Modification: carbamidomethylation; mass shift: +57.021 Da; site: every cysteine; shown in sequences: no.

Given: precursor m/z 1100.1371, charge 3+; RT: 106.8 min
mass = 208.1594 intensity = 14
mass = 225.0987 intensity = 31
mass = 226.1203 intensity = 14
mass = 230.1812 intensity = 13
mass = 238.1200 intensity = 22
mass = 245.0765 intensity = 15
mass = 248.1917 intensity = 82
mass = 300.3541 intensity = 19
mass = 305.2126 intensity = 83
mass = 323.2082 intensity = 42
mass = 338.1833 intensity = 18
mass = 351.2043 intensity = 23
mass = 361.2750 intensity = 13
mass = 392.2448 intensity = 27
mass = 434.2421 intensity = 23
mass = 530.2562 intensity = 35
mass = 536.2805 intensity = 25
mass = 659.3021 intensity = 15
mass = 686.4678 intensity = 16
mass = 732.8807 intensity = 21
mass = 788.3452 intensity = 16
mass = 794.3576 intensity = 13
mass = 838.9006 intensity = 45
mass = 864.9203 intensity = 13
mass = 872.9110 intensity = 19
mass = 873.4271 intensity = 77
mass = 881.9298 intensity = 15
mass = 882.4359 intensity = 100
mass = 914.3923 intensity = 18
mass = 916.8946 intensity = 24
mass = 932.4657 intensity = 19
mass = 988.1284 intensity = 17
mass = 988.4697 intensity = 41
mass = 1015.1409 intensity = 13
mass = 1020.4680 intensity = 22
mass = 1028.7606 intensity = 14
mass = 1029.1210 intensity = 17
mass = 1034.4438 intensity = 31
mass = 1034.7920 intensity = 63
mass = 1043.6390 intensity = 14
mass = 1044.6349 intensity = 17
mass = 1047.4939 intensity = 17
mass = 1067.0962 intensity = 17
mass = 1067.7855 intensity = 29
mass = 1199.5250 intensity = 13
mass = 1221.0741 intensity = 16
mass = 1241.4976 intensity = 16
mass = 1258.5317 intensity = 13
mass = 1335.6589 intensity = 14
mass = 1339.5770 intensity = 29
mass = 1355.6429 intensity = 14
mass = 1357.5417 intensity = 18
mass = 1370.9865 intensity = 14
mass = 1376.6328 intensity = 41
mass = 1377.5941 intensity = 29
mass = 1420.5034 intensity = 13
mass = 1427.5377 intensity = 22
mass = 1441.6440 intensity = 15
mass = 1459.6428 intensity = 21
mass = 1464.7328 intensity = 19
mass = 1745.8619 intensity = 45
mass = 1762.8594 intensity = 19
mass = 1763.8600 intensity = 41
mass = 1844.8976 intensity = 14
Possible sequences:
* AS[Phospho]PIT[Phospho]NDGEDEFVPSDGLDK[Label:2H(4)]DEYTFSPGK[Label:2H(4)] (55%)
* AS[Phospho]PITNDGEDEFVPS[Phospho]DGLDK[Label:2H(4)]DEYTFSPGK[Label:2H(4)] (35%)
Positional isomers that this scan does not fully resolve.
Species: Homo sapiens; Precursor neutral mass: 3297.389 Da
Assignments for the leading candidate: 882.4359 y16^2; 305.2126 y3; 873.4271 y16-H2O^2; 1745.8619 y16-H2O; 1763.8600 y16; 1376.6328 y25-H3PO4^2; 392.2448 y4; 351.2043 b4-H3PO4; 238.1200 b3-H3PO4; 732.8807 y13^2; 932.4657 y8; 1047.4939 y9; 208.1594 y2

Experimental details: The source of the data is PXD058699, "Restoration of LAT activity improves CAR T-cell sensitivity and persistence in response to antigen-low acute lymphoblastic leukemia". The specimen is from Homo sapiens. The study asks why CD22BBz CAR T-cells respond poorly to antigen-low leukemia, using SILAC phosphoproteomics. CD22BBz CAR Jurkat cells were co-incubated for 15 minutes with NALM6 cells expressing wild-type or low CD22. Heavy and light CAR-Jurkat cells were mixed per replicate, with label-flip in two of four replicates. Sample details: strain: Jurkat (CD22BBz CAR clone) co-incubated with NALM6; material: cells; time: 15 min co-incubation; extract: phosphopeptides (TiO2 and Fe-NTA enrichment); fraction: high pH fraction 11. The proteins underwent trypsin digestion. Instrument = Q Exactive HF-X; fragmentation = HCD.